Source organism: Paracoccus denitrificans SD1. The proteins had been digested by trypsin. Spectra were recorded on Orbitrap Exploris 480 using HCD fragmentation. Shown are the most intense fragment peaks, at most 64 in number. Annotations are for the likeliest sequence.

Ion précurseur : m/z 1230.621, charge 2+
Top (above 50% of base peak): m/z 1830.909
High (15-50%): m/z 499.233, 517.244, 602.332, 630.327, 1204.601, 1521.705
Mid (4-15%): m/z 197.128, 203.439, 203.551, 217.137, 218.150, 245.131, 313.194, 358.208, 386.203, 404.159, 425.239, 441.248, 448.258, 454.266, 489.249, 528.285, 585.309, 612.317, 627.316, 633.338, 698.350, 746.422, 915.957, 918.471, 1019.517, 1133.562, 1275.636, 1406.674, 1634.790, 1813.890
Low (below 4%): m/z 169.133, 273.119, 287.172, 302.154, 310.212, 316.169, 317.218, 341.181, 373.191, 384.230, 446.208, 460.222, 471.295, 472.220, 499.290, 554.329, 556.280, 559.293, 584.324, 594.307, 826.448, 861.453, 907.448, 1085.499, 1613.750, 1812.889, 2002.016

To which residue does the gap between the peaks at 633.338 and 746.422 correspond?
Subtraction gives 113.084, which matches the residue mass of leucine or isoleucine (L/I) (113.084).

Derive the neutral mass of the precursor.
Applying (m/z − 1.00728) × 2 yields 2459.227 Da.

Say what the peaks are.
218.15 → y_2+
317.22 → y_3+
448.26 → y_4+
633.34 → y_6+
746.42 → y_7+
861.45 → y_8+
918.47 → y_9+
1019.52 → y_10+
1133.56 → y_11+
1204.60 → y_12+
1275.64 → y_13+
1406.67 → y_14+
1521.71 → y_15+
1634.79 → y_16+
1830.91 → y_18+
915.96 → y_18++
245.13 → b_2+
316.17 → b_3+
373.19 → b_4+
460.22 → b_5+
517.24 → b_6+
630.33 → b_7+
826.45 → b_9+
559.29 → y_5-NH3+
1812.89 → y_18-H2O+
1813.89 → y_18-NH3+
907.45 → y_18-NH3++
499.23 → b_6-H2O+
612.32 → b_7-H2O+
217.14 → a_2+
489.25 → a_6+
602.33 → a_7+
169.13 → int. PV-CO
197.13 → int. PV
273.12 → int. NTG
302.15 → int. MVA
310.21 → int. IPV
425.24 → int. PVLD
556.28 → int. PVLDM
627.32 → int. PVLDMA

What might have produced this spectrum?
1. MIAGSGIPVLDMAANTGDLGQMVAK, probability 99%

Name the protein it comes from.
Antifreeze protein, type I (Pden_2948, A1B688), residues 173 to 197.

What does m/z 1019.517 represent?
m/z 1019.517 is labelled y_10+, which refers to the last 10 residues (TGDLGQMVAK), charge 1+.

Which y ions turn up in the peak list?
y2, y3, y4, y6, y7, y8, y9, y10, y11, y12, y13, y14, y15, y16 and y18.